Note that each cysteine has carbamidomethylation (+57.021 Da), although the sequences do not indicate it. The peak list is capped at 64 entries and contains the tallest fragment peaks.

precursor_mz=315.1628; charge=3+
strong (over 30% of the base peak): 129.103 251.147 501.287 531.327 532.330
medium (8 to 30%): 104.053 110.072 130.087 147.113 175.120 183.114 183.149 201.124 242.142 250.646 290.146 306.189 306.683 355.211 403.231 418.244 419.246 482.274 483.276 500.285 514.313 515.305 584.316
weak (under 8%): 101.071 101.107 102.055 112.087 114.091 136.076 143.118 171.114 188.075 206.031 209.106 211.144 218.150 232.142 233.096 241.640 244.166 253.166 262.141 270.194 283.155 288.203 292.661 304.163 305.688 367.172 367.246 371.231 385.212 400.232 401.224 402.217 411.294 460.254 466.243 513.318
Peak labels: {"147.113": "y1 +K", "218.150": "y2 +A", "355.211": "y3 +H", "242.142": "y4²⁺ +Q", "584.316": "y5 +T", "292.661": "y5²⁺", "129.103": "y1-H2O", "130.087": "y1-NH3", "201.124": "y2-NH3", "466.243": "y4-NH3", "233.096": "a2", "367.172": "TQH internal", "101.071": "imm Q", "101.107": "imm K", "102.055": "imm E", "104.053": "imm M", "110.072": "imm H"}
Top candidate: MEVTQHAK 0.90
PTMs: none; Chemical formula: C39H66N12O13S; Mass error: +7.7 ppm; Cleavages seen: 5 of 7; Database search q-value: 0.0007

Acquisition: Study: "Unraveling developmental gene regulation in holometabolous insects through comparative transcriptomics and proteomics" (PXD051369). This sample is of Bombyx mori origin. Sample conditions: material: whole animal; time: pupa, day 3 post-pupation; stage: pupa. For digestion, trypsin was used. Mass spectrometer Orbitrap Exploris 480, fragmentation HCD.